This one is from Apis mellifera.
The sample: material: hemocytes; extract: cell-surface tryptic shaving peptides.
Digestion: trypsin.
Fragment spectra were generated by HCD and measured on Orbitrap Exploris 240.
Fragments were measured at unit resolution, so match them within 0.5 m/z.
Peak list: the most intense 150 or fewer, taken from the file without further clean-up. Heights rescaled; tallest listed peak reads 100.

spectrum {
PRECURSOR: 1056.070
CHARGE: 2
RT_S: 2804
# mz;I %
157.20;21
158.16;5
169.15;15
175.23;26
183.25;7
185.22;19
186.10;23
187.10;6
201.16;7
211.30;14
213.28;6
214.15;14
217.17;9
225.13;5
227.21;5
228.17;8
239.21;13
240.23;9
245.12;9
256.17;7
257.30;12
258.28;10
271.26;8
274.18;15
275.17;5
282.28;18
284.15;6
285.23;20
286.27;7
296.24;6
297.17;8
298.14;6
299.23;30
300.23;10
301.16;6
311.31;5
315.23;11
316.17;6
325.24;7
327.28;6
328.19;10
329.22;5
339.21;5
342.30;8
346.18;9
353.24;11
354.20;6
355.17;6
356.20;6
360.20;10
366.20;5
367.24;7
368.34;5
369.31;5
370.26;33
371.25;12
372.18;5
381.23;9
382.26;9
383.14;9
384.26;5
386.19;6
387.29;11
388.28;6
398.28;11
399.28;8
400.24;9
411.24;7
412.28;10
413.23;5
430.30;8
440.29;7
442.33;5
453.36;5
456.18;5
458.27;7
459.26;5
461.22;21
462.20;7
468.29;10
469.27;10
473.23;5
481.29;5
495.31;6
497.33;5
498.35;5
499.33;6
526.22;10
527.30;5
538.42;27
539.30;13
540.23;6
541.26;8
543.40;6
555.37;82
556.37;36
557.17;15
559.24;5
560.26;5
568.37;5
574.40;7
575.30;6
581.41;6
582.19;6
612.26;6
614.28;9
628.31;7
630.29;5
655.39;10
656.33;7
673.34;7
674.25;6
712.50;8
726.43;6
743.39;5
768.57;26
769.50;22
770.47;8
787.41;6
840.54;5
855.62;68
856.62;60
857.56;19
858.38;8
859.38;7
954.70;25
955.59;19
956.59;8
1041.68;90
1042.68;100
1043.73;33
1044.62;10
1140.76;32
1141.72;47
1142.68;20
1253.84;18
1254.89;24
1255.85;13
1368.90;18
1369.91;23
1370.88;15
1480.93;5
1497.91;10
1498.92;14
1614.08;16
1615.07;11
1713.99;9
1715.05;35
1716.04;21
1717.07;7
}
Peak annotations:
- y1 +R, 175.23
- y2 +V, 274.18
- y3 +I, 387.29
- y4 +A, 458.27
- y5 +P, 555.37
- y8 +GGV, 768.57
- y9 +S, 855.62
- y10 +V, 954.70
- y11 +S, 1041.68
- y12 +V, 1140.76
- y13 +L, 1253.84
- y14 +D, 1368.90
- y15 +E, 1497.91
- y17 +TD, 1713.99
- b2 +AL, 185.22
- b4 +GG, 299.23
- b5 +V, 398.28
- b6 +T, 499.33
- b7 +D, 614.28
- b8 +E, 743.39
- y2-H2O, 256.17
- y2-NH3, 257.30
- y3-H2O, 369.31
- y4-H2O, 440.29
- y5-NH3, 538.42
- y15-NH3, 1480.93
- b6-H2O, 481.29
- b9-H2O, 840.54
- a3, 214.15
- a4, 271.26
- a2 or y1-H2O, 157.20
- a5 or y3-NH3, 370.26
- y5-NH3 iso1, 539.30
- y5 iso1, 556.37
- y10 iso1, 955.59
Proposed sequence: ALGGVTDEDLVSVSGGVPAIVR
ID confidence: almost certain
Chemical formula: C91H155N25O32; Theoretical neutral mass: 2110.1270 Da; Explained intensity: 37%; Backbone bonds with an ion: 17 of 21; Order not shown by the fragments: A1-L2, G15-V17